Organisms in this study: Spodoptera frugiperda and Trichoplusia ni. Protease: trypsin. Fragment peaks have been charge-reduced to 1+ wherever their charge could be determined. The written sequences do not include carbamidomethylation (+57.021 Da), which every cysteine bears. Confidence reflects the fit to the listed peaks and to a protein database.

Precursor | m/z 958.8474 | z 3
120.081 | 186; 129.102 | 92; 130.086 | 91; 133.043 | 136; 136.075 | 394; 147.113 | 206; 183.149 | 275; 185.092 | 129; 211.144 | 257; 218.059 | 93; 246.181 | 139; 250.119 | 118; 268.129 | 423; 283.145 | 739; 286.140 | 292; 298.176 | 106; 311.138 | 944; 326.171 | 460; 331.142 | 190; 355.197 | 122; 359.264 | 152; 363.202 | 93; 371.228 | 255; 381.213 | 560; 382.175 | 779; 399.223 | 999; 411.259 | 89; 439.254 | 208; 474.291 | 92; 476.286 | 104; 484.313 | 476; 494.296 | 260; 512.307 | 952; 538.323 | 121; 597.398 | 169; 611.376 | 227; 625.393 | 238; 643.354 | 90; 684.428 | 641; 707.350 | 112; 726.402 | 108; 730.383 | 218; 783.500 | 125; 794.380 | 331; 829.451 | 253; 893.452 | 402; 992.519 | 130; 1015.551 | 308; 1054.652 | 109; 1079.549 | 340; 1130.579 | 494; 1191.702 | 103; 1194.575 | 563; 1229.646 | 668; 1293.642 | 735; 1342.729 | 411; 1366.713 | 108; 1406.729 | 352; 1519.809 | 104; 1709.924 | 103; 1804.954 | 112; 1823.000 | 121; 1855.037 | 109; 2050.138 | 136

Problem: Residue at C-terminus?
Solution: K = lysine.

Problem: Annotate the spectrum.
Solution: 147.113 (y1 +K); 246.181 (y2 +V); 359.264 (y3 +L); 474.291 (y4 +D); 684.428 (y6 +PL); 783.500 (y7 +V); 1054.652 (y10 +TAV); 1191.702 (y11 +H); 1709.924 (y16); 1823.000 (y17 +L); 2050.138 (y20 +GGI); 311.138 (b2 +YF); 382.175 (b3 +A); 129.102 (y1-H2O); 130.086 (y1-NH3); 283.145 (a2); 326.171 (int. PLD); 331.142 (int. LCG); 371.228 (int. GILS); 439.254 (int. PLDL); 538.323 (int. PLDLV); 120.081 (imm(F)); 133.043 (imm(C(cam))); 136.075 (imm(Y))

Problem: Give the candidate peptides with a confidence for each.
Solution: YFALCGLGGILSCGITHTAVVPLDLVK
How sure: firm

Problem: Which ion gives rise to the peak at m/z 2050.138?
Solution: m/z 2050.138 is identified as y20, representing the last 20 residues (GGILSCGITHTAVVPLDLVK), charge 1+.

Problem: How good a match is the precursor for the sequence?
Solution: Error +0.7 ppm vs. calculated m/z 958.8467.

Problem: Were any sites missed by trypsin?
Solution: No.